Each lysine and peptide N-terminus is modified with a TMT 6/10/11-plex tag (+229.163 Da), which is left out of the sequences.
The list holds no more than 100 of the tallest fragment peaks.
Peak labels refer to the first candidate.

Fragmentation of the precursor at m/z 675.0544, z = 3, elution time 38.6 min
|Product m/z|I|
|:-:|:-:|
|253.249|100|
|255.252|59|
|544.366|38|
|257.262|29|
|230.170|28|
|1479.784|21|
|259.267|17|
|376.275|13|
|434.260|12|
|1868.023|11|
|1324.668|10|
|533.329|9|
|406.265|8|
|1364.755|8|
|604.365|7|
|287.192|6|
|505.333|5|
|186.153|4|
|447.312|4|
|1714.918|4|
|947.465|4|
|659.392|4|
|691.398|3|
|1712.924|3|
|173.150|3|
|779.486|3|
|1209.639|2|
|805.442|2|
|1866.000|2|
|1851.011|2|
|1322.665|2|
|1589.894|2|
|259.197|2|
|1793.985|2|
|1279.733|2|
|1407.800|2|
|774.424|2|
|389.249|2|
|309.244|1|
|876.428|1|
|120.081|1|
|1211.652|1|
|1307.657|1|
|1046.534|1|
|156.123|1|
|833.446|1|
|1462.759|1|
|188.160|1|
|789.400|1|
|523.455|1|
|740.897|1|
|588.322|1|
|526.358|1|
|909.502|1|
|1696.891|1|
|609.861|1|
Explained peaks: y3 (544.366), whole tag (230.170), b10 (1479.784), y1 (376.275), b2 (434.260), b3 (533.329), a2 (406.265), b9 (1364.755), b4 (604.365), b1 (287.192), a3 (505.333), y2 (447.312), y4 (659.392), b5 (691.398), b6 (805.442), y11 (1589.894), a1 (259.197), y5 (774.424), imm F (120.081), b10-NH3 (1462.759), int. KDD (588.322), y3-H2O (526.358), y7++ (609.861)
Candidate: GFVASNSKDDPAK
P(correct): 0.99
PTMs: only the fixed ones
Monoisotopic mass: 2022.1354 Da
Error: +2.9 ppm
Matched intensity: 39%
Bond coverage: 11 of 12
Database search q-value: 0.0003
Precursor neutral mass: 2022.141 Da
Order not fixed by the main ion series: S7-K8

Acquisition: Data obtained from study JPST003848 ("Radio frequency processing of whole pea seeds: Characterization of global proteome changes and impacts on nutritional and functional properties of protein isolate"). Sample species: Lathyrus oleraceus subsp. oleraceus. Conditions of this sample: material: seed protein isolate. The peptides result from digestion with trypsin. The mass spectrometer used for acquisition was Q Exactive.